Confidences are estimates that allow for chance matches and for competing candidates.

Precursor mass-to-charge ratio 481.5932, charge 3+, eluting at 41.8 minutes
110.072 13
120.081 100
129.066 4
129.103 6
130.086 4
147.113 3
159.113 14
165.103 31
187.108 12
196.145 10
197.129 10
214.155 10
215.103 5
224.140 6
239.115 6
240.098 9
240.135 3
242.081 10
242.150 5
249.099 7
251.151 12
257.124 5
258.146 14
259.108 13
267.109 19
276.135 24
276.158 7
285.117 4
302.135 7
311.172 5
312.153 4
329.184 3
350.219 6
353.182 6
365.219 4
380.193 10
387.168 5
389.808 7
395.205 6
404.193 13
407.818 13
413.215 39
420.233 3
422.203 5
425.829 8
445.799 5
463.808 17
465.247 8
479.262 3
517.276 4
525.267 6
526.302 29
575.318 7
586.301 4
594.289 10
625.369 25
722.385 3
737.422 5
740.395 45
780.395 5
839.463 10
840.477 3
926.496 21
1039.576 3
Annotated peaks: y1 at 147.113, y2 at 276.158, y3 at 413.215, y4 at 526.302, y5 at 625.369, y6 at 740.395, y7 at 839.463, y7^2 at 420.233, y8 at 926.496, y9 at 1039.576, b2 at 276.135, b3 at 404.193, b4 at 517.276, y1-H2O at 129.103, y1-NH3 at 130.086, y2-H2O at 258.146, y3-H2O at 395.205, y6-H2O at 722.385, b2-NH3 at 259.108, b3-NH3 at 387.168, b5-H2O at 586.301, internal SV-CO at 159.113, internal SV at 187.108, internal QL-CO at 214.155, internal VD at 215.103, internal HE-CO at 239.115, internal QL at 242.150, internal HE-H2O at 249.099, internal LH at 251.151, internal QQ at 257.124, internal HE at 267.109, internal SVD at 302.135, internal QLS-H2O at 311.172, internal QLS at 329.184, internal VLH at 350.219, internal LHE at 380.193, internal DVLH at 465.247, internal VLHE at 479.262, imm. H at 110.072, imm. F at 120.081
Top hit: FQQLSVDVLHEK
Estimated probability: 99%
Competing matches: n/a
Modifications: none | Chemical formula: C65H103N17O20 | Theoretical neutral mass: 1441.7565 Da | Protein match: Serine/threonine-protein kinase Nek11 (NEK11, Q8NG66) | Taxon: Homo sapiens | Measured neutral mass: 1441.758 Da | Residues whose order the peaks leave open: F1-Q2

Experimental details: In terms of species, the sample is from Homo sapiens. Precursors were fragmented using HCD.